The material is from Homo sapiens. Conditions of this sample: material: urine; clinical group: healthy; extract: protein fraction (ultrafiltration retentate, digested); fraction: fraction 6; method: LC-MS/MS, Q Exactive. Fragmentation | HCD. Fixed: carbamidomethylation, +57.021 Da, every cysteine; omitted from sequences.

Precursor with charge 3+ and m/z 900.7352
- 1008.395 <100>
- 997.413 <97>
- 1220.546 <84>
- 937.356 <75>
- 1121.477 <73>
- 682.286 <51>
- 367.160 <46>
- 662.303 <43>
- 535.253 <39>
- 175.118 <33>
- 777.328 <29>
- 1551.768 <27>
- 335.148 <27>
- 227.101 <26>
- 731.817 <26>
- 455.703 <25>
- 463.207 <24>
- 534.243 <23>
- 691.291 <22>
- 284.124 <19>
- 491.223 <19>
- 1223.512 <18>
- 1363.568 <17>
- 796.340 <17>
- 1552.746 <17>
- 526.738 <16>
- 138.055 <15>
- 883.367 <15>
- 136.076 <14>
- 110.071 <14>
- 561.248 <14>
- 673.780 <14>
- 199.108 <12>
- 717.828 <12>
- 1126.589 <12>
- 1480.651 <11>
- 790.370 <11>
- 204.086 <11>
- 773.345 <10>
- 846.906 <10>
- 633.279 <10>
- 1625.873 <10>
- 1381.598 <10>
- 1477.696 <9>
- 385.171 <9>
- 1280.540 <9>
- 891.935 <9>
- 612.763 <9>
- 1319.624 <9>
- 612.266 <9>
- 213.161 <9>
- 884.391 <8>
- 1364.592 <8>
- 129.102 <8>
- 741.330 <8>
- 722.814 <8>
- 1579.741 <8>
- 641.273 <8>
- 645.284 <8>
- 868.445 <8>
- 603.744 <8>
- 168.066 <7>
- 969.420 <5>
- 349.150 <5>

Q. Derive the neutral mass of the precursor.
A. The neutral mass is 2699.184 Da, from (m/z − 1.00728) × 3.

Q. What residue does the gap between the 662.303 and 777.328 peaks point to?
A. A difference of 115.025 is observed; it matches aspartate (D), residue mass 115.027.

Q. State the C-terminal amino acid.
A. R, arginine.

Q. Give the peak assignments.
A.
175.118: y1
335.148: y2
463.207: y3
534.243: y4
662.303: y5
777.328: y6
937.356: y7
1008.395: y8
1121.477: y9
561.248: y9++
1220.546: y10
1319.624: y11
1477.696: y13
633.279: b5
796.340: b6
883.367: b7
997.413: b8
1223.512: b10
612.266: b10++
1280.540: b11
1381.598: b12
691.291: b12++
1480.651: b13
1579.741: b14
790.370: b14++
846.906: b15++
645.284: y5-NH3
603.744: b10-NH3++
1363.568: b12-H2O
682.286: b12-H2O++
731.817: b13-H2O++
969.420: a8
199.108: internal PE-CO
213.161: internal VL
227.101: internal PE
284.124: internal PEG
385.171: internal PEGT
136.076: immonium Y
612.763: b10++ M+1

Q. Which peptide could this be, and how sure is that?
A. RSQCTYSNPEGTVVLACDQAQCR, 99%

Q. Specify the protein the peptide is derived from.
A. Carboxypeptidase N subunit 2 (CPN2, P22792), residues 478 to 500.